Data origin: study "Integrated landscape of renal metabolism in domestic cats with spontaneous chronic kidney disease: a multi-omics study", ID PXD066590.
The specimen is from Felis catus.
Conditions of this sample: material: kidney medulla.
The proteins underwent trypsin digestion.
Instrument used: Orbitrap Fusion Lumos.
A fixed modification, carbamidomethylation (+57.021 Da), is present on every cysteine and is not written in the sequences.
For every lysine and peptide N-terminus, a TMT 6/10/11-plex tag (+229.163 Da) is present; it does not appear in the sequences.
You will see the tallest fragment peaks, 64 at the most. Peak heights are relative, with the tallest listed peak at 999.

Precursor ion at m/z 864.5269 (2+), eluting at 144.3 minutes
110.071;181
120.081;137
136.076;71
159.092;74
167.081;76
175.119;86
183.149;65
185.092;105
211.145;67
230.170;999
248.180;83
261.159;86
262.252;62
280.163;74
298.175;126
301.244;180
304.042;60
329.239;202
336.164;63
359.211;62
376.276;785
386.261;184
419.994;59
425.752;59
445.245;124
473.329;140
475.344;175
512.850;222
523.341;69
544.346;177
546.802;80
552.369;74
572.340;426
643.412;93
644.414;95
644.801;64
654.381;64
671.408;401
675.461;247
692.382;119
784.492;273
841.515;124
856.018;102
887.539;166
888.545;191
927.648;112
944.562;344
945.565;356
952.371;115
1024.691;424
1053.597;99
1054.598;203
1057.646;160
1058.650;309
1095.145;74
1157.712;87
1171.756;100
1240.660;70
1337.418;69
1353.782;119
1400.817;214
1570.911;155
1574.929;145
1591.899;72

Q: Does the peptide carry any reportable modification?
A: No modifications to list.

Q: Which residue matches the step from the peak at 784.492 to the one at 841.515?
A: The interval measures 57.023 and matches glycine (G), residue mass 57.021.

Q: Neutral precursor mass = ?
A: Using (m/z − 1.00728) × 2, the mass is 1727.039 Da.

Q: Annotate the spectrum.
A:
mz,ion
376.276,y1
475.344,y2
675.461,y4
887.539,y6
944.562,y7
1057.646,y8
329.239,b1
386.261,b2
572.340,b3
671.408,b4
784.492,b5
841.515,b6
1053.597,b8
301.244,a1
544.346,a3
643.412,a4
856.018,precursor-NH3^2
159.092,W immonium
230.170,whole tag
945.565,y7 13C

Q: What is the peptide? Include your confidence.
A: VGWVLGPDSLVK (almost certain, 99%)